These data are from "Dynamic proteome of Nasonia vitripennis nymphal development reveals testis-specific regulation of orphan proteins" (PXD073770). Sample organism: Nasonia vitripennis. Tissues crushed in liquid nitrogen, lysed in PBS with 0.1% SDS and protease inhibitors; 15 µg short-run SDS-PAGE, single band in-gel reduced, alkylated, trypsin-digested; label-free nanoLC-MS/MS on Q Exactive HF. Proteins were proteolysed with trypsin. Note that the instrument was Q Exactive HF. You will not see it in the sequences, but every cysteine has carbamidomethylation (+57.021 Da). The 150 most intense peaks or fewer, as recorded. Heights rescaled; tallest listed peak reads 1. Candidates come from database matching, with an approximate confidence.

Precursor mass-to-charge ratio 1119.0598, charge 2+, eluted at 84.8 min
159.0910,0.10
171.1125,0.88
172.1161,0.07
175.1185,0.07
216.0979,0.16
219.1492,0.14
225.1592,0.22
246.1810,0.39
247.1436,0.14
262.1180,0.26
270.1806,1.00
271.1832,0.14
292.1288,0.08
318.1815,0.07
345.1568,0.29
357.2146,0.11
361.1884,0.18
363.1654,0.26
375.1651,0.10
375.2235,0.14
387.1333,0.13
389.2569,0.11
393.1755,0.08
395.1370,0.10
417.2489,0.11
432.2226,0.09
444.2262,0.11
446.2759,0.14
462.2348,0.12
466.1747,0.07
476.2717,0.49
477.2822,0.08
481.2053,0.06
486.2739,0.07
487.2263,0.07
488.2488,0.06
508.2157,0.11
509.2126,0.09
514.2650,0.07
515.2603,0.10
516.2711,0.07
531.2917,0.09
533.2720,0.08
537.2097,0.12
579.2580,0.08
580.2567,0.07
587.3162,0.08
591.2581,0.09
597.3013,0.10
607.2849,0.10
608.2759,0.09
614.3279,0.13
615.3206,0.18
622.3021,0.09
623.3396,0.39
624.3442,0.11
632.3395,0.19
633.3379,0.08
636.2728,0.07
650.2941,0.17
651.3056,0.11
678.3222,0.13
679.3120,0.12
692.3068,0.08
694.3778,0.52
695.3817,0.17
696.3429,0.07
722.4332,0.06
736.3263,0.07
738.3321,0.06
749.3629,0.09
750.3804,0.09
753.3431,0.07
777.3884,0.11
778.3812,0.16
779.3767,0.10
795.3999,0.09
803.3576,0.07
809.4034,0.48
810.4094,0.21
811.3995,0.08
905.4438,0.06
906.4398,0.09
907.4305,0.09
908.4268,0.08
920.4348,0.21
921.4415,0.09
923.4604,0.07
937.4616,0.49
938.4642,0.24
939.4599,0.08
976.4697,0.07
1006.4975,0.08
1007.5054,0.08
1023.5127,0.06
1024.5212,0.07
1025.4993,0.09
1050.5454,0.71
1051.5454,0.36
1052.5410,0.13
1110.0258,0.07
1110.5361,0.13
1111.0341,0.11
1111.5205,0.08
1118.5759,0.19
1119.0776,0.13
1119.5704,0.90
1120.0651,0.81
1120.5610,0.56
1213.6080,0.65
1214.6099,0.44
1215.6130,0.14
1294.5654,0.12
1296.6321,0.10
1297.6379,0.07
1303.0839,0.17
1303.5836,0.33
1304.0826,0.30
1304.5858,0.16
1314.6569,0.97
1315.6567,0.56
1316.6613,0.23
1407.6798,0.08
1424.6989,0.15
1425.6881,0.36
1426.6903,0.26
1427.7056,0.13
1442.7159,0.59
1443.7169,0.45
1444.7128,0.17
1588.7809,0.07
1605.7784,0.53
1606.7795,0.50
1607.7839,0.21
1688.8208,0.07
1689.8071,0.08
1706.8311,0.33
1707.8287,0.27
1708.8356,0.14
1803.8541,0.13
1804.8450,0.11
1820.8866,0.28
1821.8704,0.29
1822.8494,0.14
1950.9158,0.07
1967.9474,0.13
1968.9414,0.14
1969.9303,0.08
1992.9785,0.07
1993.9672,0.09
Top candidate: AVVFNTYQTYLQDAFTEVK
Estimated confidence: firm, 99%
Mods: none; Calculated mass: 2236.1052 Da; Precursor error: -0.1 ppm; Bond coverage: 16 of 18; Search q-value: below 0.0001; Neutral mass: 2236.105 Da; Residues the ladder does not order: A1-V2, V18-K19
Annotated peaks: 270.1806 -> b3 | 1314.6569 -> y11 | 171.1125 -> b2 | 1050.5454 -> y9 | 1213.6080 -> y10 | 1442.7159 -> y12 | 1315.6567 -> y11 M+1 | 1605.7784 -> y13 | 694.3778 -> y6 | 1606.7795 -> y13 M+1 | 937.4616 -> y8 | 476.2717 -> y4 | 809.4034 -> y7 | 1443.7169 -> y12 M+1 | 1214.6099 -> y10 M+1 | 623.3396 -> y5 | 246.1810 -> y2 | 1425.6881 -> y12-NH3 | 1051.5454 -> y9 M+1 | 1706.8311 -> y14 | 345.1568 -> int FNT-H2O | 1707.8287 -> y14 M+1 | 363.1654 -> int FNT | 262.1180 -> int FN | 1426.6903 -> y12-NH3 M+1 | 938.4642 -> y8 M+1 | 1316.6613 -> y11 M+2 | 810.4094 -> y7 M+1 | 1607.7839 -> y13 M+2 | 920.4348 -> y8-NH3 | 632.3395 -> b6 | 361.1884 -> int VFN | 695.3817 -> y6 M+1 | 1444.7128 -> y12 M+2 | 216.0979 -> int NT | 778.3812 -> b7-NH3 | 1424.6989 -> y12-H2O | 1215.6130 -> y10 M+2 | 1968.9414 -> y16 M+1 | 247.1436 -> int VF | 375.2235 -> y3 | 1708.8356 -> y14 M+2 | 219.1492 -> int VF-CO | 271.1832 -> b3 M+1 | 614.3279 -> b6-H2O | 1427.7056 -> y12-NH3 M+2 | 1110.5361 -> parent-NH3(2+) | 1803.8541 -> y15-NH3 | 1967.9474 -> y16 | 1052.5410 -> y9 M+2 | 462.2348 -> int VFNT | 357.2146 -> y3-H2O | 1804.8450 -> y15-NH3 M+1 | 777.3884 -> b7-H2O | 624.3442 -> y5 M+1 | 1111.0341 -> parent-NH3(2+) M+1 | 417.2489 -> b4 | 389.2569 -> a4 | 375.1651 -> int TYQ-H2O | 531.2917 -> b5 | 1025.4993 -> y17-NH3(2+) | 921.4415 -> y8-NH3 M+1 | 906.4398 -> b8-NH3 | 795.3999 -> b7 | 1689.8071 -> y14-NH3 | 633.3379 -> b6 M+1 | 393.1755 -> int TYQ | 1969.9303 -> y16 M+2 | 939.4599 -> y8 M+2 | 1006.4975 -> b9-H2O | 292.1288 -> int YQ | 1007.5054 -> b9-H2O M+1 | 923.4604 -> b8 | 514.2650 -> b5-NH3 | 1688.8208 -> y14-H2O | 172.1161 -> b2 M+1 | 1950.9158 -> y16-NH3 | 905.4438 -> b8-H2O